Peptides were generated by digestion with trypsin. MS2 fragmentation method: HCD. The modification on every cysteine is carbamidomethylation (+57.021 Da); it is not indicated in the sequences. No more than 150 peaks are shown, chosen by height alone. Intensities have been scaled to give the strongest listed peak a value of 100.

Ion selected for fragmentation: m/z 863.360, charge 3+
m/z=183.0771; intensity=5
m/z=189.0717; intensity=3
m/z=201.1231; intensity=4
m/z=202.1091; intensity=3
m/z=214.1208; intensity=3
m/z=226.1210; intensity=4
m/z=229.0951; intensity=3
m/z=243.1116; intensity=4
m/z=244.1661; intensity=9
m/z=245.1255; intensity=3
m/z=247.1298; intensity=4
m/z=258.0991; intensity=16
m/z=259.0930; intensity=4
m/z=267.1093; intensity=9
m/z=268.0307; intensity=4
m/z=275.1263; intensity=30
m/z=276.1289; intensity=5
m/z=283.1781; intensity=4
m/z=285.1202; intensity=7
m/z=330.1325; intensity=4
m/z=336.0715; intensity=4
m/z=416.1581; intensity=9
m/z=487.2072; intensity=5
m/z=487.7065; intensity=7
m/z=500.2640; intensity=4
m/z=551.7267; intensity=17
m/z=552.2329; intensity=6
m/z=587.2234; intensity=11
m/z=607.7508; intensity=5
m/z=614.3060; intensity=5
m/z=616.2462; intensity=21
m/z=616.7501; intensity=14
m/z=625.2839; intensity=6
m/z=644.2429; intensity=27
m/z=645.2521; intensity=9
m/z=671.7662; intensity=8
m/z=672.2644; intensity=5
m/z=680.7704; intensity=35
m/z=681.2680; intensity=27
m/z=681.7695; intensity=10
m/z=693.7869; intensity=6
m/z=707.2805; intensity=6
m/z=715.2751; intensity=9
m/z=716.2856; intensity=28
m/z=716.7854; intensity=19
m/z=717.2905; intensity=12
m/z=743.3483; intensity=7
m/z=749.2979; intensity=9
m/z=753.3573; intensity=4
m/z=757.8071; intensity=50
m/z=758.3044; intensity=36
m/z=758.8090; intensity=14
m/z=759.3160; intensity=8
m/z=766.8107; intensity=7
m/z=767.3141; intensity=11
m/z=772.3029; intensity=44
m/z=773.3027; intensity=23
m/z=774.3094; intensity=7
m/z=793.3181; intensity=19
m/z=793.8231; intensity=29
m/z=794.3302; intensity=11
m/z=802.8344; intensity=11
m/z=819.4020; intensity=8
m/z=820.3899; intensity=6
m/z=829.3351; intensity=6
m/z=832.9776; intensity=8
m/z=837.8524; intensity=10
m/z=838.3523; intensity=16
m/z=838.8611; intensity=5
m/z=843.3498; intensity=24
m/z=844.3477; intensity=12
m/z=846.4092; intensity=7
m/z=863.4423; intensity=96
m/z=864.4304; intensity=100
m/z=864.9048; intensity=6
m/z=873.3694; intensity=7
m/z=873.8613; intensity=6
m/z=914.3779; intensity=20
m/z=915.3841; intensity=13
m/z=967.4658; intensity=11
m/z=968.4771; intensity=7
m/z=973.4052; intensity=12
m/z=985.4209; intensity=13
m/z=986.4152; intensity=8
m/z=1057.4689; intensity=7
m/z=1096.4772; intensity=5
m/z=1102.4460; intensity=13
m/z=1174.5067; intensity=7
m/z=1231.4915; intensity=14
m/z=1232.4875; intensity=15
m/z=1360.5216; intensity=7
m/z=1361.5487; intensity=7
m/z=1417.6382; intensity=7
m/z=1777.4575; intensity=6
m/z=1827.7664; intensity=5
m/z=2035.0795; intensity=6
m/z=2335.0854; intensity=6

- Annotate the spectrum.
    285.12 y2 +EH
  416.16 y3 +M
  587.22 y5 +GN
  644.24 y6 +G
  715.28 y7 +A
  772.30 y8 +G
  843.35 y9 +A
  914.38 y10 +A
  985.42 y11 +A
  275.13 b2 +HH
  614.31 b5 +PEL
  743.35 b6 +E
  973.41 b8 +DD
  487.21 b8²⁺
  1102.45 b9 +E
  551.73 b9²⁺
  1231.49 b10 +E
  616.25 b10²⁺
  1360.52 b11 +E
  680.77 b11²⁺
  716.29 b12²⁺ +A
  766.81 b13²⁺ +T
  837.85 b15²⁺ +AA
  873.37 b16²⁺ +A
  267.11 y2-H2O
  671.77 b11-H2O²⁺
  707.28 b12-H2O²⁺
  757.81 b13-H2O²⁺
  793.32 b14-H2O²⁺
  247.13 a2
  214.12 internal-AAA
  229.10 internal-GGN
  243.11 internal-GAGG
  259.09 internal-EE
  330.13 internal-EEA
  276.13 b2 13C
  552.23 b9²⁺ 13C
  616.75 b10²⁺ 13C
  645.25 y6 13C
  672.26 b11-H2O²⁺ 13C
  681.27 b11²⁺ 13C
  681.77 b11²⁺ 13C2
  716.79 b12²⁺ 13C
  717.29 b12²⁺ 13C2
  758.30 b13-H2O²⁺ 13C
  758.81 b13-H2O²⁺ 13C2
  759.32 b13-H2O²⁺ 13C3
  767.31 b13²⁺ 13C
  773.30 y8 13C
  774.31 y8 13C2
  793.82 b14-H2O²⁺ 13C
  794.33 b14-H2O²⁺ 13C2
  838.35 b15²⁺ 13C
  838.86 b15²⁺ 13C2
  844.35 y9 13C
  915.38 y10 13C
  1232.49 b10 13C

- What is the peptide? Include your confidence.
    HHPELEDDEEEATAAAAGAGGNMEH, 0.99

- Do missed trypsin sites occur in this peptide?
  None.

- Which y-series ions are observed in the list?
  y2, y3, y5, y6, y7, y8, y9, y10 and y11.

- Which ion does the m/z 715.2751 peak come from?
  What appears at m/z 715.2751 is y7, namely the last 7 residues (AGGNMEH), charge 1+.